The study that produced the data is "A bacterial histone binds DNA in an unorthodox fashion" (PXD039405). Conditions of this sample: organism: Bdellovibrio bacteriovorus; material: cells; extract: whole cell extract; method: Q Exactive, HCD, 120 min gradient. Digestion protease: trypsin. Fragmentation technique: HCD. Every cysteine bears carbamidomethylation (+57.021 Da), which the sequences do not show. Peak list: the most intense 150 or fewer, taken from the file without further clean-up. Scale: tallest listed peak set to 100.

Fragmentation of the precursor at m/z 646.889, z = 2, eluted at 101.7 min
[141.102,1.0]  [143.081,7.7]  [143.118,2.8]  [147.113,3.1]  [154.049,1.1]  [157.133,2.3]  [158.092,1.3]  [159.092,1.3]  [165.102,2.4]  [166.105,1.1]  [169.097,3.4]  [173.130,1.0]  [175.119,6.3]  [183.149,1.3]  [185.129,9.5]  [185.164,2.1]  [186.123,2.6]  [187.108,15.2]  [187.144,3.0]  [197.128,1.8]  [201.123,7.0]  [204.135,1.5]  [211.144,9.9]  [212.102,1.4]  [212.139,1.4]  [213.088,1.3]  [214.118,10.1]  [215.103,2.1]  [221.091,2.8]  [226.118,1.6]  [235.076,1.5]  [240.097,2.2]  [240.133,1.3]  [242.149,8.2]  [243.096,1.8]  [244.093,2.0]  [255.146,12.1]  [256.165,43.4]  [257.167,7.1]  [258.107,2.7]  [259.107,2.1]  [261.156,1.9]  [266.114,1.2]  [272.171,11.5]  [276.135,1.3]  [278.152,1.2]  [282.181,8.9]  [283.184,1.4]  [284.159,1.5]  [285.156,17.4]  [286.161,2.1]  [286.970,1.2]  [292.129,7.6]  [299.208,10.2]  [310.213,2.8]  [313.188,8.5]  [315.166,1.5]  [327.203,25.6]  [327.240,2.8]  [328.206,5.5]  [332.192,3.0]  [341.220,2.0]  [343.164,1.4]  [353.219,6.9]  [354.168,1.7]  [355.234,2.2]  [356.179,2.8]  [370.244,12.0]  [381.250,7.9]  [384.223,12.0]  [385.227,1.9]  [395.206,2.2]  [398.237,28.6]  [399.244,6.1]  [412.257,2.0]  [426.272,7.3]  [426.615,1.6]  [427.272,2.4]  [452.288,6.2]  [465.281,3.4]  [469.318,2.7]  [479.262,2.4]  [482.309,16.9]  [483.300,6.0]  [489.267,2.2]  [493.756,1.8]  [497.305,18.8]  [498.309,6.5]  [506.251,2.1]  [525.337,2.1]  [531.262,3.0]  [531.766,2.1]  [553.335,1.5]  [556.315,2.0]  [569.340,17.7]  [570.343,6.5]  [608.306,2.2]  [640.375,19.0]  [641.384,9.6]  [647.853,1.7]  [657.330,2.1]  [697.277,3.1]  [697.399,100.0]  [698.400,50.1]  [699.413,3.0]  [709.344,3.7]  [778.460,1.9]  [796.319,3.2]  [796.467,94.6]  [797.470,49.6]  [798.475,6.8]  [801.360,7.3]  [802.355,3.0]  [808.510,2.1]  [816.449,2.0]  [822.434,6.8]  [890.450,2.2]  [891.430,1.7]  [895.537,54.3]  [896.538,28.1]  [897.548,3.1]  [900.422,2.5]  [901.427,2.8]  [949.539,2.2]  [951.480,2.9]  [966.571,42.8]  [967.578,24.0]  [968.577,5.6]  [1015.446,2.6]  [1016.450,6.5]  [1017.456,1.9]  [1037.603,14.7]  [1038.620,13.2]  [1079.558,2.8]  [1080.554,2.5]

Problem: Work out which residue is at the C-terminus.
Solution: Arginine, i.e. R.

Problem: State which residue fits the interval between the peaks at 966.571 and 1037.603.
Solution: A difference of 71.032 is observed; it matches alanine (A), residue mass 71.037.

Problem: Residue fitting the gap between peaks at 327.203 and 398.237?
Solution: They sit 71.034 apart, and that matches alanine (A) (residue mass 71.037).

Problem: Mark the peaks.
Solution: 697.399 y(7)+; 796.467 y(8)+; 895.537 y(9)+; 698.400 y(7)+ isotope; 797.470 y(8)+ isotope; 256.165 b(3)+; 966.571 y(10)+; 398.237 b(5)+; 896.538 y(9)+ isotope; 327.203 b(4)+; 967.578 y(10)+ isotope; 640.375 y(6)+; 497.305 b(6)+; 569.340 y(5)+; 482.309 y(4)+; 1037.603 y(11)+; 255.146 y(2)-NH3+; 370.244 a(5)+; 272.171 y(2)+; 299.208 a(4)+; 211.144 int(PL); 185.129 int(AL); 242.149 int(AAV); 143.081 b(2)+; 257.167 b(3)+ isotope; 798.475 y(8)+ 2nd isotope; 498.309 b(6)+ isotope; 570.343 y(5)+ isotope; 175.119 y(1)+; 399.244 b(5)+ isotope; 968.577 y(10)+ 2nd isotope; 328.206 b(4)+ isotope; 465.281 y(4)-NH3+; 897.548 y(9)+ 2nd isotope; 157.133 int(AL-CO); 355.234 int(LAAV); 949.539 y(10)-NH3+; 341.220 int(AAVV); 778.460 y(8)-H2O+; 315.166 int(VGAS); 158.092 y(1)-NH3+; 183.149 int(PL-CO)

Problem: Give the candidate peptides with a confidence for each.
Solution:
* AALAAVVGASPLPR - confident

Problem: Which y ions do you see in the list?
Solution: y1, y2, y4, y5, y6, y7, y8, y9, y10 and y11.